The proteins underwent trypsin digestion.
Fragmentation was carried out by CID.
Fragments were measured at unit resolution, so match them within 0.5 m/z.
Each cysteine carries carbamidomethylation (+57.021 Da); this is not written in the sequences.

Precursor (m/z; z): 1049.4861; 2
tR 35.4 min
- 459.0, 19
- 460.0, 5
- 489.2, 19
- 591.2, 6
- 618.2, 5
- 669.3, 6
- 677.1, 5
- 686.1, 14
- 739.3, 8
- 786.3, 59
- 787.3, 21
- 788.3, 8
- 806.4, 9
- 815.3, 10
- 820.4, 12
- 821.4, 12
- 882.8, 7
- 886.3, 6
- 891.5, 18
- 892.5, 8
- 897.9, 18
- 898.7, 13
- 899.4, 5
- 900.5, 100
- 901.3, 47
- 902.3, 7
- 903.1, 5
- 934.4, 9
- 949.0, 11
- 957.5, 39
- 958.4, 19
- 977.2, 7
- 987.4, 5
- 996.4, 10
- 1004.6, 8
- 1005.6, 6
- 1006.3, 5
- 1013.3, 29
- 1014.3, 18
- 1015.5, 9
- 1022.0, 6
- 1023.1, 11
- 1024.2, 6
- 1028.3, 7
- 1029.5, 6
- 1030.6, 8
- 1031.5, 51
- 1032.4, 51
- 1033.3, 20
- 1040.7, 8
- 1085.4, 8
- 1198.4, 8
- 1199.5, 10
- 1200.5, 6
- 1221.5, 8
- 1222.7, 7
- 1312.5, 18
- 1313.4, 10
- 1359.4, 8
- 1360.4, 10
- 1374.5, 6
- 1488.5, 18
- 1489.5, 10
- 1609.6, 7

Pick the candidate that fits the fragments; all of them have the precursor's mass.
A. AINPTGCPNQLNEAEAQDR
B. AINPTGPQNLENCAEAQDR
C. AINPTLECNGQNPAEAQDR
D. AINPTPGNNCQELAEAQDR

C

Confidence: 99%
What each peak is:
ion	m/z
y(4)+	489.2
y(5)+	618.2
y(7)+	786.3
y(9)+	1028.3
y(10)+	1085.4
y(11)+	1199.5
y(12)+	1359.4
y(13)+	1488.5
y(17)++	957.5
b(7)+	739.3
b(9)+	1013.3
b(11)+	1198.4
b(12)+	1312.5
b(15)+	1609.6
b(9)-NH3+	996.4
y(16)++ or y(8)+	900.5
p-H2O++	1040.7
y(7)+ isotope	787.3
b(9)+ isotope	1014.3
y(9)+ isotope	1029.5
y(11)+ isotope	1200.5
b(12)+ isotope	1313.4
y(13)+ isotope	1489.5